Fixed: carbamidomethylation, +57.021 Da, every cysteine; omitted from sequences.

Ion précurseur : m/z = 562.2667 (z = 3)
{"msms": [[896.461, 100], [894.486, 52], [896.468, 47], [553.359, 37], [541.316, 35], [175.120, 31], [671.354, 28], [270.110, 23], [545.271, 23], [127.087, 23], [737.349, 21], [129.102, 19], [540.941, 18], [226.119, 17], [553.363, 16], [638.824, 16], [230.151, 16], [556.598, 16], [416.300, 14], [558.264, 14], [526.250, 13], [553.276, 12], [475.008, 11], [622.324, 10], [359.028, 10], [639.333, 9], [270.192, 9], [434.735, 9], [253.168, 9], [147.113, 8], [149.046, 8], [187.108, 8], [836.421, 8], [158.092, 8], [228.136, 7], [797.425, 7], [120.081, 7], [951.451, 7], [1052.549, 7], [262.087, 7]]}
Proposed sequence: M[+15.9949]NFSHGTPEDHKLR
How sure: 99%
Calculated mass: 1683.7787 Da; Explained intensity: 29%; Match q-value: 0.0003
What each peak is:
y1 +R	175.12
y3 +KL	416.30
y4 +H	553.36
y6 +ED	797.43
y7 +P	894.49
y9 +GT	1052.55
y11(2+) +SH	638.82
b2 +M[+15.9949]N	262.09
y1-NH3	158.09
y2-H2O	270.19
p-NH3(3+)	556.60
imm. F	120.08

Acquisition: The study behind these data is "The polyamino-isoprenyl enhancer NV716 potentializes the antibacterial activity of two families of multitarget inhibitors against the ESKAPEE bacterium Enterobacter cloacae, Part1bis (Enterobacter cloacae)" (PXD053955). organism=Enterobacter cloacae. Recorded for this sample: strain: ATCC 23355; material: cell lysate; extract: streptavidin enrichment of click-labelled proteins. enzyme=trypsin. These spectra were measured on Q Exactive Plus. The peak lists were processed by MaxQuant, which moves fragments of known charge to their 1+ m/z.